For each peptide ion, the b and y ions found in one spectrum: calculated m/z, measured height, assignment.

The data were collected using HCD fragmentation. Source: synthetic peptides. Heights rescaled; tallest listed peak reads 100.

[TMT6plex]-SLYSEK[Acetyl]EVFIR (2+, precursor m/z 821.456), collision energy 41
(175.119; 100) <y(1)>,
(288.203; 18) <y(2)>,
(317.202; 94) <b(1)>,
(430.286; 51) <b(2)>,
(435.271; 17) <y(3)>,
(481.769; 3) <y(7)(2+)>,
(490.269; 2) <b(6)(2+)>,
(534.340; 36) <y(4)>,
(593.350; 44) <b(3)>,
(663.382; 7) <y(5)>,
(680.382; 20) <b(4)>,
(809.424; 37) <b(5)>,
(833.488; 18) <y(6)>,
(962.531; 5) <y(7)>,
(979.530; 24) <b(6)>,
(1049.563; 11) <y(8)>,
(1108.572; 25) <b(7)>,
(1207.641; 5) <b(8)>,
(1212.626; 10) <y(9)>,
(1325.710; 4) <y(10)>

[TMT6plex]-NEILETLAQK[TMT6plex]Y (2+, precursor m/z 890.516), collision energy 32
(344.213; 34) <b(1)>,
(473.256; 100) <b(2)>,
(539.339; 45) <y(2)>,
(586.340; 83) <b(3)>,
(667.398; 41) <y(3)>,
(699.424; 52) <b(4)>,
(738.435; 52) <y(4)>,
(799.980; 79) <b(10)(2+)>,
(828.466; 52) <b(5)>,
(851.519; 24) <y(5)>,
(929.514; 34) <b(6)>,
(952.567; 41) <y(6)>,
(1042.598; 24) <b(7)>,
(1081.609; 38) <y(7)>,
(1113.635; 28) <b(8)>,
(1194.693; 45) <y(8)>,
(1241.694; 14) <b(9)>,
(1307.777; 24) <y(9)>,
(1436.820; 10) <y(10)>

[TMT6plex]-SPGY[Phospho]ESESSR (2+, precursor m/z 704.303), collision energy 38
(175.119; 53) <y(1)>,
(262.151; 15) <y(2)>,
(317.202; 100) <b(1)>,
(349.183; 35) <y(3)>,
(471.276; 5) <b(3)>,
(478.226; 7) <y(4)>,
(546.206; 12) <y(9)(2+)>,
(565.258; 23) <y(5)>,
(714.306; 10) <b(4)>,
(843.349; 16) <b(5)>,
(930.381; 6) <b(6)>,
(994.351; 10) <y(8)>,
(1059.423; 20) <b(7)>,
(1091.404; 65) <y(9)>,
(1233.487; 12) <b(9)>

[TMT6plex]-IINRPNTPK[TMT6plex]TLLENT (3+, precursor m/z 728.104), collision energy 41
(120.066; 14) <y(1)>,
(234.108; 17) <y(2)>,
(343.254; 100) <b(1)>,
(363.151; 2) <y(3)>,
(363.745; 32) <b(4)(2+)>,
(456.338; 51) <b(2)>,
(469.293; 9) <b(6)(2+)>,
(519.817; 5) <b(7)(2+)>,
(568.343; 4) <b(8)(2+)>,
(570.381; 35) <b(3)>,
(726.482; 11) <b(4)>,
(728.914; 1) <y(11)(2+)>,
(746.972; 5) <b(9)(2+)>,
(797.496; 12) <b(10)(2+)>,
(823.535; 7) <b(5)>,
(854.038; 11) <b(11)(2+)>,
(910.580; 6) <b(12)(2+)>,
(920.528; 13) <y(14)(2+)>,
(937.578; 4) <b(6)>,
(1038.626; 5) <b(7)>,
(1135.678; 3) <b(8)>,
(1144.677; 9) <y(8)>,
(1456.821; 3) <y(11)>

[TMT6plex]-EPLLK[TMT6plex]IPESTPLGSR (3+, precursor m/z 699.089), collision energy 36
(175.119; 23) <y(1)>,
(262.151; 2) <y(2)>,
(319.172; 4) <y(3)>,
(359.213; 94) <b(1)>,
(432.257; 1) <y(4)>,
(456.266; 5) <b(2)>,
(472.246; 4) <y(9)(2+)>,
(520.349; 100) <b(5)(2+)>,
(529.309; 15) <y(5)>,
(569.350; 11) <b(3)>,
(576.891; 92) <b(6)(2+)>,
(625.418; 1) <b(7)(2+)>,
(630.357; 4) <y(6)>,
(682.434; 9) <b(4)>,
(689.939; 18) <b(8)(2+)>,
(707.417; 10) <y(11)(2+)>,
(717.389; 22) <y(7)>,
(733.455; 10) <b(9)(2+)>,
(763.959; 9) <y(12)(2+)>,
(783.979; 18) <b(10)(2+)>,
(820.501; 3) <y(13)(2+)>,
(846.432; 5) <y(8)>,
(869.027; 80) <y(14)(2+)>,
(889.047; 6) <b(12)(2+)>,
(917.558; 4) <b(13)(2+)>,
(943.484; 91) <y(9)>,
(961.074; 9) <b(14)(2+)>,
(1056.568; 15) <y(10)>,
(1152.776; 2) <b(6)>,
(1413.826; 3) <y(11)>,
(1526.910; 1) <y(12)>

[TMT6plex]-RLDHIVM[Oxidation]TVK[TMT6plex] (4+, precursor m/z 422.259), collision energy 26
(238.176; 2) <y(2)(2+)>,
(251.152; 2) <b(4)(3+)>,
(288.847; 1) <b(5)(3+)>,
(307.695; 15) <b(3)(2+)>,
(321.869; 6) <b(6)(3+)>,
(362.217; 2) <y(4)(2+)>,
(370.881; 23) <b(7)(3+)>,
(376.224; 24) <b(4)(2+)>,
(376.276; 100) <y(1)>,
(404.564; 3) <b(8)(3+)>,
(432.766; 36) <b(5)(2+)>,
(468.293; 5) <y(6)(2+)>,
(475.344; 20) <y(2)>,
(482.301; 46) <b(6)(2+)>,
(555.818; 22) <b(7)(2+)>,
(576.392; 16) <y(3)>,
(606.342; 14) <b(8)(2+)>,
(614.382; 3) <b(3)>,
(723.427; 2) <y(4)>,
(751.441; 3) <b(4)>

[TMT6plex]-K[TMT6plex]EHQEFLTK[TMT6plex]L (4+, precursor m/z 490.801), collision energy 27
(132.102; 5) <y(1)>,
(295.707; 2) <y(3)(2+)>,
(327.868; 15) <b(4)(3+)>,
(352.249; 2) <y(4)(2+)>,
(358.739; 3) <b(2)(2+)>,
(370.882; 79) <b(5)(3+)>,
(419.905; 83) <b(6)(3+)>,
(427.268; 33) <b(3)(2+)>,
(457.599; 18) <b(7)(3+)>,
(489.360; 38) <y(2)>,
(490.305; 100) <y(6)(2+)>,
(555.819; 55) <b(5)(2+)>,
(590.407; 73) <y(3)>,
(610.368; 7) <b(9)(3+)>,
(629.353; 67) <b(6)(2+)>,
(685.895; 18) <b(7)(2+)>,
(703.492; 22) <y(4)>,
(850.560; 8) <y(5)>,
(979.603; 1) <y(6)>

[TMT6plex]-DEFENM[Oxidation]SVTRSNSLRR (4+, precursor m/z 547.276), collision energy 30
(175.119; 60) <y(1)>,
(296.842; 5) <y(7)(3+)>,
(331.220; 5) <y(2)>,
(345.197; 26) <b(1)>,
(363.548; 5) <y(9)(3+)>,
(392.558; 13) <y(10)(3+)>,
(441.570; 7) <y(11)(3+)>,
(474.240; 100) <b(2)>,
(479.584; 32) <y(12)(3+)>,
(495.284; 26) <y(8)(2+)>,
(544.818; 35) <y(9)(2+)>,
(588.334; 83) <y(10)(2+)>,
(621.308; 94) <b(3)>,
(661.852; 13) <y(11)(2+)>,
(718.873; 7) <y(12)(2+)>,
(750.351; 63) <b(4)>,
(864.394; 32) <b(5)>